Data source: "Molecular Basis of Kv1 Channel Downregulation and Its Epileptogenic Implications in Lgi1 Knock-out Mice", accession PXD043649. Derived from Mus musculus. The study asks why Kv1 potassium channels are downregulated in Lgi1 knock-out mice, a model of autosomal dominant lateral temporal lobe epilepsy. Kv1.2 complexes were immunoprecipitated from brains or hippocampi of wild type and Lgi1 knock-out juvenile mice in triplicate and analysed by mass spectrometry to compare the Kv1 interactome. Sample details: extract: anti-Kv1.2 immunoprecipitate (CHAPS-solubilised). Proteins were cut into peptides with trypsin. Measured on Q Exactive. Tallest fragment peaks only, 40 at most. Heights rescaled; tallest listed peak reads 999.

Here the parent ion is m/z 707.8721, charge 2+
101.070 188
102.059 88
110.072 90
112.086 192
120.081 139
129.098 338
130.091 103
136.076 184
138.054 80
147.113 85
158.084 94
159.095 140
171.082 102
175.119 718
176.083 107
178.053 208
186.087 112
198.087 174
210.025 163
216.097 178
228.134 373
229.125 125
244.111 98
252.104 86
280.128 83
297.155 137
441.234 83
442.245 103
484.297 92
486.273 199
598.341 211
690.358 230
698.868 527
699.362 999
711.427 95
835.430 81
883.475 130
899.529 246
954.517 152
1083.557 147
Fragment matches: 101.070 a1, 112.086 imm R-NH3, 175.119 y1, 198.087 b2-H2O, 216.097 b2, 228.134 internal IN, 297.155 b3-H2O, 442.245 y7-NH3++, 484.297 y4-NH3, 486.273 y8++, 598.341 y5-NH3, 698.868 precursor-H2O++, 699.362 precursor-NH3++, 711.427 y6-NH3, 883.475 y7-NH3, 954.517 y8-NH3, 1083.557 y9-NH3
Candidate peptides:
1. QSVEAD(cam)INGLRR (prob. 40%)
2. another sequence or form (prob. 60%)